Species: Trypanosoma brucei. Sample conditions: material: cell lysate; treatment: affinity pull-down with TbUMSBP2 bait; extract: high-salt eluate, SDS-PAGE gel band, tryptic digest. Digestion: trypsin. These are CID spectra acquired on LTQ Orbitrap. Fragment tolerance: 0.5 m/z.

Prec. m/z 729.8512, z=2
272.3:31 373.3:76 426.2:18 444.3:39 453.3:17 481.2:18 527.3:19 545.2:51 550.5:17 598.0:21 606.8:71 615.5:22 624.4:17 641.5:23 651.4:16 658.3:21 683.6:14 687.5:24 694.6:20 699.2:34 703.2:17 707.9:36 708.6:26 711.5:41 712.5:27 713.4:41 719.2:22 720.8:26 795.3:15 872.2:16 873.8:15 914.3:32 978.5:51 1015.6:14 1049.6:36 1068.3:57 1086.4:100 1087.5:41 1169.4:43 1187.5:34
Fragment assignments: 272.3 [y2], 373.3 [y3], 444.3 [y4], 545.2 [y5], 658.3 [y6], 978.5 [y8], 1049.6 [y9], 606.8 [y10++], 481.2 [b4], 914.3 [b7], 1015.6 [b8], 1086.4 [b9], 1187.5 [b10], 426.2 [y4-H2O], 527.3 [y5-H2O], 598.0 [y10-H2O++], 1169.4 [b10-H2O], 453.3 [a4], 641.5 [b5 or y6-NH3], 720.8 [precursor-H2O++], 1087.5 [b9 M+1]
Best hit: VFYAC[Carbamidomethyl]C[Carbamidomethyl]LTATPR
Probability correct: 0.99
Elemental formula: C64H99N17O18S2
Mass error: +5.7 ppm
Matched intensity: 62%
Backbone bonds with an ion: 8 of 11
Protein: Elongation factor 2 (Tb10.70.2650, Q38BE4)
Location: 716-727
Organism: Trypanosoma brucei